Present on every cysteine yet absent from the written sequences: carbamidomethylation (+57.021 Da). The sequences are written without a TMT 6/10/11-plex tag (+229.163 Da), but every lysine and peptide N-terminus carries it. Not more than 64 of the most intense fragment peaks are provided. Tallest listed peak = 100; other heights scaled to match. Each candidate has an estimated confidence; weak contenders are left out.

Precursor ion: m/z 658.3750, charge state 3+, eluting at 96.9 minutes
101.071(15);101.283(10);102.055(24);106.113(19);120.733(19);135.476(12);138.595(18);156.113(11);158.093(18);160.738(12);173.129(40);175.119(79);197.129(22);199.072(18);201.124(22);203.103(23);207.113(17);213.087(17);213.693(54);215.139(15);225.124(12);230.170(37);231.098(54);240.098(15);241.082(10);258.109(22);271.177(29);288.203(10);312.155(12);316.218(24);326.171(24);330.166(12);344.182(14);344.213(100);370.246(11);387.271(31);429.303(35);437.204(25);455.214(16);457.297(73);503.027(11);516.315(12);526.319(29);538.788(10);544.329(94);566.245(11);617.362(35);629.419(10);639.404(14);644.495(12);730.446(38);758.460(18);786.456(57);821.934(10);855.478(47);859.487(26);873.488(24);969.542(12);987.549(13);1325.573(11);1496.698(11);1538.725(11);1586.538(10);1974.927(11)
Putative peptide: NISLESIQEITEVLR
Reliability: near certain, 99%
Chemical formula: C83[13C]4H150N21[15N]O29; Monoisotopic mass: 1972.1044 Da; Error: -0.6 ppm; Matched intensity: 76%; Backbone bonds with an ion: 13 of 14; Protein match: protein O-GlcNAcase (Oga, Q9VDC9); Location: 215-229; Species: Drosophila melanogaster; Precursor neutral mass: 1972.103 Da
Explained peaks: Q immonium (101.071), E immonium (102.055), y1-NH3 (158.093), IS-CO internal (173.129), y1 (175.119), IT-H2O internal (197.129), IS internal (201.124), TE-CO internal (203.103), TE-H2O internal (213.087), IT internal (215.139), intact tag (230.170), TE internal (231.098), QE-H2O internal (240.098), QE internal (258.109), y2-NH3 (271.177), y2 (288.203), SLE-H2O internal (312.155), a1 (316.218), EIT-H2O internal (326.171), SLE internal (330.166), EIT internal (344.182), b1 (344.213), y3-NH3 (370.246), y3 (387.271), a2 (429.303), b2 (457.297), y4 (516.315), b3-H2O (526.319), b3 (544.329), y5 (617.362), b4-H2O (639.404), y6 (730.446), a5 (758.460), b5 (786.456), b6-H2O (855.478), y7 (859.487), b6 (873.488), b7-NH3 (969.542), y8 (987.549)

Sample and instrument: The sample under study is from Drosophila melanogaster. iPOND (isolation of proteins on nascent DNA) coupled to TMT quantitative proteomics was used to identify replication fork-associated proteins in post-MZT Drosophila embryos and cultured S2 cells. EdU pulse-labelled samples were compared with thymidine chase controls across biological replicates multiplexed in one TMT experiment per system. Conditions of this sample: material: whole embryos; time: 3-5 h after egg laying (post-MZT); extract: iPOND streptavidin pull-down of EdU-labelled nascent chromatin; multiplexed conditions: EdU pulse and thymidine chase replicates. Cleavage enzyme: trypsin. Peptide fragmentation: HCD.